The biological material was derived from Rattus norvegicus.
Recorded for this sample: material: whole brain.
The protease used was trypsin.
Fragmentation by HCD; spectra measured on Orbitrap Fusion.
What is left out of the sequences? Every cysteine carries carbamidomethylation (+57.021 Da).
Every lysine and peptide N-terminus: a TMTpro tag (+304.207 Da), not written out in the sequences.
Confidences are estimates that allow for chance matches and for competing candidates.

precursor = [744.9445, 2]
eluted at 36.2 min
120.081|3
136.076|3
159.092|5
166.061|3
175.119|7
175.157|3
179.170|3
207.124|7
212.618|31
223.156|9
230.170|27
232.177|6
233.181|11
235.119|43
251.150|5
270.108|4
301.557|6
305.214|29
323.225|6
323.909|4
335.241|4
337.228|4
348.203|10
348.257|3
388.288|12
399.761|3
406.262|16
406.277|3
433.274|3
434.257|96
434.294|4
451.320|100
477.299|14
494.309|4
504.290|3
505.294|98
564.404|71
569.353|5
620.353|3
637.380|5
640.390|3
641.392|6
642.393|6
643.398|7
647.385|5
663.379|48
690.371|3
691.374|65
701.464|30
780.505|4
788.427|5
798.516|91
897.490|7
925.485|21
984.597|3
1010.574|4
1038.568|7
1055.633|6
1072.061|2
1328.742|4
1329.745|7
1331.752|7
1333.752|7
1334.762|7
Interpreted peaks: 451.320 y1 | 564.404 y2 | 701.464 y3 | 798.516 y4 | 399.761 y4^2 | 984.597 y5 | 1055.633 y6 | 434.257 b1 | 505.294 b2 | 691.374 b3 | 788.427 b4 | 925.485 b5 | 1038.568 b6 | 434.294 y1-NH3 | 780.505 y4-H2O | 406.262 a1 | 477.299 a2 | 663.379 a3 | 897.490 a5 | 1010.574 a6 | 207.124 int. PH-CO | 223.156 int. HI-CO | 235.119 int. PH | 251.150 int. HI | 348.203 int. PHI | 159.092 immonium W | 305.214 tag ion
Match: EAWPHIK [very strong, 99%]
Molecular formula: C58[13C]14H111N13[15N]4O16 | Monoisotopic mass: 1487.8746 Da | Bond coverage: 6 of 6